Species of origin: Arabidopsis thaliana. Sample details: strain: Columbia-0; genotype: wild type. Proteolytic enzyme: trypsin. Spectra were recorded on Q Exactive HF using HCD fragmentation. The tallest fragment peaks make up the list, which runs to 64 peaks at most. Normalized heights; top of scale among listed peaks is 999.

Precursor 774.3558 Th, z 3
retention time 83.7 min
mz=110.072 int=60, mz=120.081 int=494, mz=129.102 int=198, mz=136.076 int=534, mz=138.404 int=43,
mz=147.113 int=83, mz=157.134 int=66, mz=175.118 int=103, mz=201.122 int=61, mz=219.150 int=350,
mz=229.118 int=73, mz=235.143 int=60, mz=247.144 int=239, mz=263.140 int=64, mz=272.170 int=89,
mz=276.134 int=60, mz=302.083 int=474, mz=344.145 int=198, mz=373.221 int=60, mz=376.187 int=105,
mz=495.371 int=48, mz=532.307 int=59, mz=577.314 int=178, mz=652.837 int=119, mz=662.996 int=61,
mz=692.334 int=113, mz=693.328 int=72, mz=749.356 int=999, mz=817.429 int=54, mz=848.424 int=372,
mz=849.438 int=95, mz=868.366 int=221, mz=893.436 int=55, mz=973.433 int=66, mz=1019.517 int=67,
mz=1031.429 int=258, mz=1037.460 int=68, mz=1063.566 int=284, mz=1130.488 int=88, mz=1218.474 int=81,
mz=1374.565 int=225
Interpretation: KDDTSSSFYVEDVVGN(deam)GFTPR
Certainty: firm
Runners-up: nothing close
Modified residues: deamidation on N16
Precursor mass error: -1.7 ppm
Matched intensity: 58%
Neutral mass: 2320.046 Da
Residues whose order the peaks leave open: K1-F8, E11-D12, N16-F18
What each peak is: 175.118 y1; 272.170 y2; 373.221 y3; 692.334 y6; 749.356 y7; 848.424 y8; 868.366 b8; 1031.429 b9; 1130.488 b10; 1374.565 b12; 973.433 y18-17(2+); 201.122 int. VE-28; 229.118 int. VE; 235.143 int. YV-28; 263.140 int. YV; 344.145 int. VED; 120.081 F immonium; 136.076 Y immonium